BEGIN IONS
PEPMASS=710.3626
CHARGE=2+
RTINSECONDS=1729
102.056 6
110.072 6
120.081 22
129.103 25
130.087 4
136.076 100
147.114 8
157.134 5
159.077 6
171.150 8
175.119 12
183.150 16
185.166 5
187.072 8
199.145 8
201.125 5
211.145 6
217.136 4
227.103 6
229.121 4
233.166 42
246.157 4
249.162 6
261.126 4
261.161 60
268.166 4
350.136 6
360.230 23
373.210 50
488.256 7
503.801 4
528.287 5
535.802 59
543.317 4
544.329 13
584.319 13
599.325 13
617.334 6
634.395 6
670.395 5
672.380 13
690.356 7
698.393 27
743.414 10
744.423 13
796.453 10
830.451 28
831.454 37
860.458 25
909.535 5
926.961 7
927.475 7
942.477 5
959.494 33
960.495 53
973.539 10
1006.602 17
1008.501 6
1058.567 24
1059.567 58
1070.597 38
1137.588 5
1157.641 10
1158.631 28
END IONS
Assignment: DAYPLGLM[Oxidation]AVPEK, probable, 90%
Modified residues: oxidation on M8
Molecular formula: C64H102N14O20S
Calculated mass: 1418.7116 Da
Precursor mass error: -0.6 ppm
Neutral mass: 1418.711 Da
Order not shown by the fragments: D1-A2, G6-L7, A9-V10, P11-E12
Identified fragments:
102.056: E immonium
129.103: y1-H2O+
130.087: y1-NH3+
136.076: Y immonium
147.114: y1+
159.077: a2+
187.072: b2+
268.166: int. PLG
350.136: b3+
373.210: y3+
503.801: y10-CH4SO++
528.287: int. PLGLM[Oxidation]
535.802: y10++
543.317: y5+
599.325: int. PLGLM[Oxidation]A
617.334: y11++
690.356: y6+
860.458: y8+
973.539: y9+
1006.602: y10-CH4SO+
1070.597: y10+

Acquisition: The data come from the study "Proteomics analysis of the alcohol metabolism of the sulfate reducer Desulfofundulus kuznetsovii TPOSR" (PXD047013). The material is from Desulfofundulus sp. TPOSR. Sample details: strain: TPOSR (DSM 110707); genome: GCF_011393055.1; material: cells; treatment: lactate (20 mM) as electron donor; time: mid-exponential phase. Enzyme used for proteolysis: trypsin. The fragmentation method was HCD, and the measurements were made on Orbitrap Exploris 480.